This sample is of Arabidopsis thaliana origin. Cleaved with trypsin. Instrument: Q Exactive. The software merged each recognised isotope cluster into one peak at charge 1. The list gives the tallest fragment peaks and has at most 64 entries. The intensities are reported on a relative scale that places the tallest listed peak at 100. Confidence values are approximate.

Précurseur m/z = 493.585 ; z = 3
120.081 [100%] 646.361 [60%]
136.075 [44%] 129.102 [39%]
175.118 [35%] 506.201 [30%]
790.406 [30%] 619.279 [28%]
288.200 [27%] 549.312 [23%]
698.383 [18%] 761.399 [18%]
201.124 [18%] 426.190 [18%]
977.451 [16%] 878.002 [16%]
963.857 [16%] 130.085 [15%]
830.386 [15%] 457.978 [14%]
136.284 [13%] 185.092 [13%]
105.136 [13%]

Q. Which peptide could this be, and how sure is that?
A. {"RSDM[Oxidation]LVDPFGIGR": "confident, 99%"}

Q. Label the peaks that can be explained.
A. 120.08 -> imm(F), 175.12 -> y1, 506.20 -> b4, 549.31 -> y5, 619.28 -> b5, 646.36 -> y6, 761.40 -> y7

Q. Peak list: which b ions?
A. b4 and b5.

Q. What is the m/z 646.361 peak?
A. m/z 646.361 corresponds to y6, i.e. the last 6 residues (PFGIGR), charge 1+.

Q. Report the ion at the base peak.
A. m/z 120.081: imm(F), the immonium ion of phenylalanine.

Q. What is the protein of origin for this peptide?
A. Palmitoyl-acyl carrier protein thioesterase, chloroplastic (FATB, Q9SJE2), residues 119 to 131; it is shared, with other genes numbering 1.